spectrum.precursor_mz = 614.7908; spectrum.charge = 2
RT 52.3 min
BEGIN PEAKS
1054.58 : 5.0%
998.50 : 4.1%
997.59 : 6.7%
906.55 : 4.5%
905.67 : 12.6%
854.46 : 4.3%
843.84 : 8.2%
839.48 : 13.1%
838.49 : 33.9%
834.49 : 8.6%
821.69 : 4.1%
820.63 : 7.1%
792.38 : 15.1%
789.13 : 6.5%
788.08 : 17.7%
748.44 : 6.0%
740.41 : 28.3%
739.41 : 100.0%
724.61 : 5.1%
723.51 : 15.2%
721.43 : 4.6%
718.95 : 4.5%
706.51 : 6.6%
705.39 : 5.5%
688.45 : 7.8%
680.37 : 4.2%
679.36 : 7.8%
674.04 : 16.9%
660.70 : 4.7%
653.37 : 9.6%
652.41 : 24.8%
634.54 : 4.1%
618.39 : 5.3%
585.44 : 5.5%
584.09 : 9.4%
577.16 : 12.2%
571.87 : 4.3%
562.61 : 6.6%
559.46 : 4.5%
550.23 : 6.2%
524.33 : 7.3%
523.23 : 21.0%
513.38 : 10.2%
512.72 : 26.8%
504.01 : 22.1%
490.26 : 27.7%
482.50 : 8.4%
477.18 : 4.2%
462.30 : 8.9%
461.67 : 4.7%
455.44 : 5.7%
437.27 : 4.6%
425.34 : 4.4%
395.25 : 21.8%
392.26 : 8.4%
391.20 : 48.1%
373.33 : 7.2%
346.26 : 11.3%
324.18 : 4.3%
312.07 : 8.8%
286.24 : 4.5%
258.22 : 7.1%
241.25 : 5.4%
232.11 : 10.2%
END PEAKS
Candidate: GFWVSEQYGR
P(correct): 99%
Mods: none | Theoretical neutral mass: 1227.5673 Da | Precursor mass error: -0.2 ppm | Bond coverage: 8 of 9 | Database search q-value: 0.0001 | Residues the ladder does not order: G1-F2
Labelled peaks:
BEGIN PEAKS
1054.58 : 5.0% <b9>
998.50 : 4.1% <b8 iso1>
997.59 : 6.7% <b8>
906.55 : 4.5% <none>
905.67 : 12.6% <none>
854.46 : 4.3% <none>
843.84 : 8.2% <none>
839.48 : 13.1% <y7 iso1>
838.49 : 33.9% <y7>
834.49 : 8.6% <b7>
821.69 : 4.1% <none>
820.63 : 7.1% <none>
792.38 : 15.1% <none>
789.13 : 6.5% <none>
788.08 : 17.7% <none>
748.44 : 6.0% <none>
740.41 : 28.3% <y6 iso1>
739.41 : 100.0% <y6>
724.61 : 5.1% <none>
723.51 : 15.2% <none>
721.43 : 4.6% <y6-18>
718.95 : 4.5% <none>
706.51 : 6.6% <b6>
705.39 : 5.5% <none>
688.45 : 7.8% <b6-18>
680.37 : 4.2% <none>
679.36 : 7.8% <none>
674.04 : 16.9% <none>
660.70 : 4.7% <none>
653.37 : 9.6% <y5 iso1>
652.41 : 24.8% <y5>
634.54 : 4.1% <none>
618.39 : 5.3% <none>
585.44 : 5.5% <none>
584.09 : 9.4% <none>
577.16 : 12.2% <b5>
571.87 : 4.3% <none>
562.61 : 6.6% <none>
559.46 : 4.5% <none>
550.23 : 6.2% <none>
524.33 : 7.3% <y4 iso1>
523.23 : 21.0% <y4>
513.38 : 10.2% <none>
512.72 : 26.8% <y8^2+>
504.01 : 22.1% <y8-18^2+>
490.26 : 27.7% <b4>
482.50 : 8.4% <none>
477.18 : 4.2% <none>
462.30 : 8.9% <a4>
461.67 : 4.7% <none>
455.44 : 5.7% <none>
437.27 : 4.6% <none>
425.34 : 4.4% <none>
395.25 : 21.8% <y3>
392.26 : 8.4% <b3 iso1>
391.20 : 48.1% <b3>
373.33 : 7.2% <b3-18>
346.26 : 11.3% <none>
324.18 : 4.3% <none>
312.07 : 8.8% <none>
286.24 : 4.5% <none>
258.22 : 7.1% <none>
241.25 : 5.4% <none>
232.11 : 10.2% <y2>
END PEAKS

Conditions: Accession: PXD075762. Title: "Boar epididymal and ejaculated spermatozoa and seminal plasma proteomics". Derived from Sus scrofa domesticus. Sample conditions: strain: Pietrain; material: epididymal spermatozoa; health: mature fertile; fraction: gel band 14; extract: SDS extraction, SDS-PAGE in-gel tryptic digest. Digestion enzyme: trypsin. Run on LTQ Orbitrap Velos, fragmented with CID. The fragment scans are low resolution (about ±0.5 m/z).